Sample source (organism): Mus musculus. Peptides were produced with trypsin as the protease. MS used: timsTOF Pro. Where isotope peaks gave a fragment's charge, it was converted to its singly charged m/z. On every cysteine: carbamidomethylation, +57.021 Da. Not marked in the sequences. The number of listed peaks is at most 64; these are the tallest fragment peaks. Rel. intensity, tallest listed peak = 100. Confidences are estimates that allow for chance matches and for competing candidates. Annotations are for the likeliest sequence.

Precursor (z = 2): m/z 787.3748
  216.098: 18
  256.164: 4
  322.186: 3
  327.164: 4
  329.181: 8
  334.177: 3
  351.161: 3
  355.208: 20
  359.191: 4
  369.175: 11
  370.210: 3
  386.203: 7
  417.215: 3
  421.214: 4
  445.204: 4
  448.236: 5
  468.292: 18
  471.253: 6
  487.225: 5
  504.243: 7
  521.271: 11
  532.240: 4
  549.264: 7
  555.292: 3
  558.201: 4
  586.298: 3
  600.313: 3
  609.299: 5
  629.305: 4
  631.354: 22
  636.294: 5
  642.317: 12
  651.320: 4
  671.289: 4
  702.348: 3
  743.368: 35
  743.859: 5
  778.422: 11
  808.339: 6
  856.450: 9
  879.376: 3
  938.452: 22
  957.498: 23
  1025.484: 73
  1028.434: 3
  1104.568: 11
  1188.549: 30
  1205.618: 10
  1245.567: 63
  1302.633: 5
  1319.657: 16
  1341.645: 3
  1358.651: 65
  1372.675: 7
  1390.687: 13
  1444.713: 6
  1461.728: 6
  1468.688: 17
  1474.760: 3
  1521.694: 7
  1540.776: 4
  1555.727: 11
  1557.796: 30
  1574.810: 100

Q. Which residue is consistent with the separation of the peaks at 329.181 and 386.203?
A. Here the gap is 57.022, a match for glycine (G) with its residue mass of 57.021.

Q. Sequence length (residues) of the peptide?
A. A total of 13 residues.

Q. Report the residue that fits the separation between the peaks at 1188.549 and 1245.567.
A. Subtraction gives 57.018, which matches the residue mass of glycine (G) (57.021).

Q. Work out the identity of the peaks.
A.
- 1025.484: y8
- 1358.651: y11
- 1245.567: y10
- 1188.549: y9
- 631.354: y5
- 938.452: y7
- 355.208: y3
- 468.292: y4
- 216.098: b2
- 1468.688: y12-H2O
- 778.422: y6
- 521.271: a5
- 369.175: b4-NH3
- 329.181: b3
- 549.264: b5
- 504.243: y8-H2O²⁺
- 386.203: b4
- 743.859: y12²⁺
- 636.294: b6
- 532.240: b5-NH3
- 558.201: internal-YSCF
- 334.177: internal-LGY
- 322.186: internal-IHA

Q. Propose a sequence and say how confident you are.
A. SQLGYSCFYIHAK, confident, 99%

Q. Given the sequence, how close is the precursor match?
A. Error -2.8 ppm vs. calculated m/z 787.3770.